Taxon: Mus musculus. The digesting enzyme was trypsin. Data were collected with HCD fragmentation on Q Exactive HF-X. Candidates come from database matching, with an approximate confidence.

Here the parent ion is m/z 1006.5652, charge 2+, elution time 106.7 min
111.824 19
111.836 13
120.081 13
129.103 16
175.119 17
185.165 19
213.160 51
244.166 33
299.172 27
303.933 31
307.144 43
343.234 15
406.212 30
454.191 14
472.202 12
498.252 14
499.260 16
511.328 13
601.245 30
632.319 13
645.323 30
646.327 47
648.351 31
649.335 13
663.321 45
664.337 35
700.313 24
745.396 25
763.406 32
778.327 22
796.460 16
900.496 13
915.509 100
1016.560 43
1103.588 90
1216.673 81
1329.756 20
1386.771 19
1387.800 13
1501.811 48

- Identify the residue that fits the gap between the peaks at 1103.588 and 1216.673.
  Measured gap 113.085 versus residue mass 113.084: a match to leucine or isoleucine (L/I).

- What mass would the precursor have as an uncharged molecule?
  That works out to 2011.116 Da: (m/z − 1.00728) × 2.

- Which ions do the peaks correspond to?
  175.119 → y(1)+
648.351 → y(5)+
915.509 → y(8)+
1016.560 → y(9)+
1103.588 → y(10)+
1216.673 → y(11)+
1329.756 → y(12)+
1386.771 → y(13)+
1501.811 → y(14)+
900.496 → y(17)++
213.160 → b(2)+
511.328 → b(5)+
796.460 → b(8)+
185.165 → a(2)+
299.172 → int. IGQ

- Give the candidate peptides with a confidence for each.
  LVIGQN(deam)GILSTPAVSC(cam)IIR
ID confidence: 0.99
Close rivals: none found

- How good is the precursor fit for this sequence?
  The calculated value is m/z 1006.5641, and the resulting error is +1.1 ppm.

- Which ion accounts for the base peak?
  At m/z 915.509 the ion is y(8)+, which denotes the last 8 residues (PAVSCIIR), charge 1+.

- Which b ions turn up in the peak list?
  b2, b5 and b8.